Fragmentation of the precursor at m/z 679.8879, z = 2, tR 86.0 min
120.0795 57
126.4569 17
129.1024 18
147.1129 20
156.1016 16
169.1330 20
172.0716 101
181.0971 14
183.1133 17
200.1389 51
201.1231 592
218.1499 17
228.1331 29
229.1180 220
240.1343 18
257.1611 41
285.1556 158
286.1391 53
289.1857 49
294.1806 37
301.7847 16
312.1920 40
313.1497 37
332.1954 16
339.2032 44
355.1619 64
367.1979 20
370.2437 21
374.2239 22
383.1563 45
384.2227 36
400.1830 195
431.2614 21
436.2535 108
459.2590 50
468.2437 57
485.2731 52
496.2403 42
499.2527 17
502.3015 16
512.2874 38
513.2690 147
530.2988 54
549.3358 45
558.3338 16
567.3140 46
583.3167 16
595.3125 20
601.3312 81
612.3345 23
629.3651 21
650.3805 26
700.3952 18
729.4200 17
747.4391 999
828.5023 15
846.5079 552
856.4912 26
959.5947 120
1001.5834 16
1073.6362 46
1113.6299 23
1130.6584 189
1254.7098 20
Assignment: DIGNIVPTLFAAK
Assignment confidence: confident, 99%
Elemental formula: C63H103N15O18; Theoretical neutral mass: 1357.7606 Da; Precursor mass error: +0.5 ppm; Explained intensity: 86%; Bonds covered: 11 of 12; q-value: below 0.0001; Taxon: Sordaria macrospora
Fragment assignments: 120.0795 is imm. F, 129.1024 is y1-H2O, 147.1129 is y1, 172.0716 is internal-GN, 200.1389 is y2-H2O, 201.1231 is a2, 218.1499 is y2, 228.1331 is internal-NI, 229.1180 is b2, 285.1556 is internal-IGN, 286.1391 is b3, 289.1857 is y3, 294.1806 is internal-PTL-H2O, 312.1920 is internal-PTL, 332.1954 is internal-LFA, 374.2239 is y7++, 383.1563 is b4-NH3, 384.2227 is internal-GNIV, 400.1830 is b4, 436.2535 is y4, 459.2590 is internal-PTLF, 485.2731 is a5, 496.2403 is b5-NH3, 513.2690 is b5, 530.2988 is internal-PTLFA, 549.3358 is y5, 595.3125 is b6-NH3, 601.3312 is internal-PTLFAA, 612.3345 is b6, 650.3805 is y6, 747.4391 is y7, 828.5023 is y8-H2O, 846.5079 is y8, 959.5947 is y9, 1073.6362 is y10, 1113.6299 is y11-NH3, 1130.6584 is y11

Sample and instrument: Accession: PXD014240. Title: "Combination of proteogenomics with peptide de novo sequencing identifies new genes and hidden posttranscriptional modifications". Species sampled: Sordaria macrospora. Sample conditions: strain: R19027 (wild type); genotype: wild type; genome: PRJNA391581; material: mycelium; time: 7 days; medium: BMM liquid medium; method: trypsin digestion, pH 8. Digestion protease: trypsin.